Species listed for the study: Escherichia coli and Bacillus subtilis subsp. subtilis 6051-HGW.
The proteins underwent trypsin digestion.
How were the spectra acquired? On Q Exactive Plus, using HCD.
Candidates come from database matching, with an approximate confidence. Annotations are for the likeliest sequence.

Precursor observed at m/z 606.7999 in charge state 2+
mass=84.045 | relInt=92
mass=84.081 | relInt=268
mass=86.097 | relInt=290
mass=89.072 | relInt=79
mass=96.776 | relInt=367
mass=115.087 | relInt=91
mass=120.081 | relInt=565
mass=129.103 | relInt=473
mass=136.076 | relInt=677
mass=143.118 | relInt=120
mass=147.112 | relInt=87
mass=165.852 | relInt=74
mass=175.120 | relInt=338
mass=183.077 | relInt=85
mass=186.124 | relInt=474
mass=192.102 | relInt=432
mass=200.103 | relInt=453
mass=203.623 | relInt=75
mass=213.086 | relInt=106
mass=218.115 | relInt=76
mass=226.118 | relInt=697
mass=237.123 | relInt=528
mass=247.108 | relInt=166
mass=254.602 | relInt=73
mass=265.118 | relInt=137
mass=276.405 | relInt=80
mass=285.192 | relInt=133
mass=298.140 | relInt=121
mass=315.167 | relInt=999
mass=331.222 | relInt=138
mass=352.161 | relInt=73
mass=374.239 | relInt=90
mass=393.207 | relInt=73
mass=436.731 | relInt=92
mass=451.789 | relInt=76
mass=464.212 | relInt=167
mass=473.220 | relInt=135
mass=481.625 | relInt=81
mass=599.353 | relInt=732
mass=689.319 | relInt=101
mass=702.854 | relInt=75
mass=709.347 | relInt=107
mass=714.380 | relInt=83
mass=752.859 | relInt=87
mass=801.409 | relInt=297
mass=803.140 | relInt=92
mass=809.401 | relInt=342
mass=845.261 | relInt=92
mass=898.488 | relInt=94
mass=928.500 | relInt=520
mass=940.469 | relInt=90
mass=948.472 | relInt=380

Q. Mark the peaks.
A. 147.112 -> y1 +K, 374.239 -> y3 +VQ, 599.353 -> y5 +PQ, 714.380 -> y6 +D, 801.409 -> y7 +S, 948.472 -> y8 +F, 265.118 -> b2 +YT, 129.103 -> y1-H2O, 247.108 -> b2-H2O, 237.123 -> a2, 84.045 -> Q-NH3 immonium, 84.081 -> K-NH3 immonium, 120.081 -> F immonium, 136.076 -> Y immonium

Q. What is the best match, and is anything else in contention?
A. YTFSDPQVQK
Confidence: 0.99
Other contenders: none

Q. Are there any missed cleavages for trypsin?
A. No site was missed.